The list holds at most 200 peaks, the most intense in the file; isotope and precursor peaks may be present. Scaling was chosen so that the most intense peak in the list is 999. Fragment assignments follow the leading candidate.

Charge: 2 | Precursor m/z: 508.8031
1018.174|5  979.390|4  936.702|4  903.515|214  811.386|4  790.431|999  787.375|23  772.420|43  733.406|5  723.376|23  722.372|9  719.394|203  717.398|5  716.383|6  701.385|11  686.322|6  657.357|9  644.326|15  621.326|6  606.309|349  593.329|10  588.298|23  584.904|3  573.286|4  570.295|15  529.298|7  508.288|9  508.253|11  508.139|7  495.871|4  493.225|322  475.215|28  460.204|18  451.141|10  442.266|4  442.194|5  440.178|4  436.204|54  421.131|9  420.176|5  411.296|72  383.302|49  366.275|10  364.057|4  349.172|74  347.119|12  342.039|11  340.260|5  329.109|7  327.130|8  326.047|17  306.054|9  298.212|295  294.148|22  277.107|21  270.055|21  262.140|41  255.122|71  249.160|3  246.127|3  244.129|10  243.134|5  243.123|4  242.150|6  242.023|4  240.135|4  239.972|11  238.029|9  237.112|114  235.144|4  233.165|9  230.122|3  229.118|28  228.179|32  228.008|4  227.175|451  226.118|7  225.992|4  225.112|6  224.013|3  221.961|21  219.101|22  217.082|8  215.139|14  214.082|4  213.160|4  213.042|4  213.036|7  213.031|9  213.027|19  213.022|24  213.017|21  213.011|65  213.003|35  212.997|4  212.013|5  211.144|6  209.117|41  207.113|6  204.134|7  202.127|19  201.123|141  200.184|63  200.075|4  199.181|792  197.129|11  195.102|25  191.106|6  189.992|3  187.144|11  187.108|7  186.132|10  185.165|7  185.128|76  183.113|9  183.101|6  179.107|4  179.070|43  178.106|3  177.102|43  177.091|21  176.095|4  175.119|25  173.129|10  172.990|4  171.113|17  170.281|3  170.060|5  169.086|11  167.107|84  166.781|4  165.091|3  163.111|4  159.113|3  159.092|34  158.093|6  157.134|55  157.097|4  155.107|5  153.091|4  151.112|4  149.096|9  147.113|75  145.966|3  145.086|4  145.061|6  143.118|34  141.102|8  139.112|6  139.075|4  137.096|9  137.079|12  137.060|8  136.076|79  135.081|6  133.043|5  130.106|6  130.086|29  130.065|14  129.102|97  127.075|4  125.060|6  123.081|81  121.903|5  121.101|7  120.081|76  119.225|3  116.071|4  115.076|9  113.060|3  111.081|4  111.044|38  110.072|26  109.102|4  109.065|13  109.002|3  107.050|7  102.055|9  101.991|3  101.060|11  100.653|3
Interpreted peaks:
y1 147.11
y2 262.14
y3 349.17
y4 436.20
y5 493.23
y6 606.31
y7 719.39
y8 790.43
y9 903.52
b2 227.18
b3 298.21
b4 411.30
y1-H2O 129.10
y1-NH3 130.09
y2-H2O 244.13
y5-H2O 475.22
y6-H2O 588.30
y7-H2O 701.39
y8-H2O 772.42
a2 199.18
a4 383.30
int. LG-CO 143.12
int. GS 145.06
int. LA-CO 157.13
int. LG 171.11
int. LA 185.13
int. GSSD 347.12
y1-H2O 13C 130.11
int. LA 13C 186.13
a2 13C 200.18
b2 13C 228.18
Rank 1: ILALLGSSDK - near certain
Modified residues: none
Molecular formula: C45H81N11O15
Calculated mass: 1015.5914 Da
Precursor mass error: +0.3 ppm
Share of listed intensity explained: 69%
Bonds covered: 9 of 9
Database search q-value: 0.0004

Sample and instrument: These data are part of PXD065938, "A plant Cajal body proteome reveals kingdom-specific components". This one is from Nicotiana benthamiana. The sample: material: leaf; extract: streptavidin-enriched biotinylated proteins; treatment: biotin labelling; method: Q Exactive HF, top7; pooled peak list. Proteins were cut into peptides with trypsin. Multiply charged fragments may be listed at their singly charged m/z, since the data were charge-deconvoluted.